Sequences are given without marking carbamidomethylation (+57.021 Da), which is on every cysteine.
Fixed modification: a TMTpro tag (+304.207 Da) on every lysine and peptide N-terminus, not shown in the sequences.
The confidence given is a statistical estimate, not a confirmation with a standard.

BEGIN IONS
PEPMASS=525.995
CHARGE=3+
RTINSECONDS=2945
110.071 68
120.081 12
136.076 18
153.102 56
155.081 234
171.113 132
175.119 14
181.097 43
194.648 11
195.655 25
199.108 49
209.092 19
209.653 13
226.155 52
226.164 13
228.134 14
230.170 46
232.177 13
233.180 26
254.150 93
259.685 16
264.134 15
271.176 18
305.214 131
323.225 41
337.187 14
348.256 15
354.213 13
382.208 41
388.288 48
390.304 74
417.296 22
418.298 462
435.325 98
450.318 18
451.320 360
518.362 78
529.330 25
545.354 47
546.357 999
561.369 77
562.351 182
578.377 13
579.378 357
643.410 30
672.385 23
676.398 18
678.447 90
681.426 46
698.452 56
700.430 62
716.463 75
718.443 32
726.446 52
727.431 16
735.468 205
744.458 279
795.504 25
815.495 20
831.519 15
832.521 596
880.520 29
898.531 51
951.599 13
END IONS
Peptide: LQPTPGVQK (99%)
Modified residues: only the fixed ones | Backbone bonds with an ion: 8 of 8 | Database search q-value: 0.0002 | Protein: Ectopic P-granules 5 autophagy tethering factor (Epg5, A0A0G2JZ84) | Residues: 1655-1663 | Protein's organism: Rattus norvegicus | Neutral mass: 1574.963 Da | Order not fixed by the main ion series: none
Explained peaks:
- int(PG), 155.081
- int(PT-28), 171.113
- int(PT-18), 181.097
- int(PT), 199.108
- y(1)(2+), 226.164
- int(VQ), 228.134
- int(PGV), 254.150
- cleaved tag, 305.214
- int(PGVQ), 382.208
- a(1), 390.304
- b(1), 418.298
- y(1), 451.320
- a(2), 518.362
- b(2)-17, 529.330
- b(2), 546.357
- y(2)-18, 561.369
- y(2)-17, 562.351
- y(2), 579.378
- b(3), 643.410
- y(3), 678.447
- a(4), 716.463
- y(4)-17, 718.443
- b(4)-18, 726.446
- b(4)-17, 727.431
- y(4), 735.468
- b(4), 744.458
- y(5)-17, 815.495
- y(5), 832.521
- b(6)-18, 880.520
- b(6), 898.531

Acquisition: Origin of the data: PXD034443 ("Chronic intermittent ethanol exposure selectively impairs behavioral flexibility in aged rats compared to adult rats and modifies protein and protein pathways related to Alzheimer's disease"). Species of origin: Rattus norvegicus. Conditions of this sample: material: hippocampus; time: aged (70 weeks old at start); tmt mix: ethanol gavage and water gavage rats; fraction: 12. Digestion: trypsin. Which instrument? Q Exactive HF.